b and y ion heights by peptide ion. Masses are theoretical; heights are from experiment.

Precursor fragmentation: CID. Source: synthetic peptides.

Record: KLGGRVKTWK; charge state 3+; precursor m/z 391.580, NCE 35
522.819 ... 100 <y9(2+)>
466.277 ... 40 <y8(2+)>
513.814 ... 30 <b9(2+)>
370.250 ... 3 <b7(2+)>

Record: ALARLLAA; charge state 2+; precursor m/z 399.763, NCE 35
355.240 ... 100 <b7(2+)>
709.472 ... 35 <b7>
525.351 ... 20 <b5>
185.128 ... 10 <b2>
274.176 ... 7 <y3>
614.398 ... 5 <y6>
319.721 ... 2 <b6(2+)>
638.435 ... 2 <b6>
412.267 ... 1 <b4>

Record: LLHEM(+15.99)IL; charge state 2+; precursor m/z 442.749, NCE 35
753.396 ... 100 <b6>
377.202 ... 57 <b6(2+)>
640.312 ... 30 <b5>
364.234 ... 28 <b3>
132.102 ... 9 <y1>
245.186 ... 9 <y2>
320.660 ... 5 <b5(2+)>
658.323 ... 5 <y5>
771.407 ... 4 <y6>
227.175 ... 3 <b2>
493.277 ... 3 <b4>
329.665 ... 2 <y5(2+)>
386.207 ... 2 <y6(2+)>
392.221 ... 2 <y3>
521.264 ... 2 <y4>